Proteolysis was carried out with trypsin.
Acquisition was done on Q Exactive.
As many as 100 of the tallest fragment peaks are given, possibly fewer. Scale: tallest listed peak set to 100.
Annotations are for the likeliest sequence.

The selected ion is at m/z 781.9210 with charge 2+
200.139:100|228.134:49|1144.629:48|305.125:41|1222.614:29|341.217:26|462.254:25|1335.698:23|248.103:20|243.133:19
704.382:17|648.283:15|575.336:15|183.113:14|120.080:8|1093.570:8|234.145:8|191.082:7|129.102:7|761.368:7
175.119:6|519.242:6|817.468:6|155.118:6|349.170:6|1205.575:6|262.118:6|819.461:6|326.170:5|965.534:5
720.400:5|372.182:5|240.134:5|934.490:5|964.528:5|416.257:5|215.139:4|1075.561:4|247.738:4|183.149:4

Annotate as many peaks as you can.
200.14 a2, 228.13 b2, 1222.61 y10, 341.22 b3, 462.25 y4, 1335.70 y11, 243.13 int(IE), 704.38 y6, 575.34 y5, 120.08 Imm-F, 1093.57 y9, 234.15 y2, 129.10 y1-18, 519.24 int(IEEF), 817.47 y7, 349.17 y3, 1205.58 y10-17, 965.53 y8 13C, 964.53 y8, 215.14 int(IE-28), 1075.56 y9-18

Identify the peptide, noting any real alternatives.
NLIEEFLEILDSK
How sure: very high

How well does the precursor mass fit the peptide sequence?
The calculated m/z comes out at 781.9192, for an error of +2.2 ppm.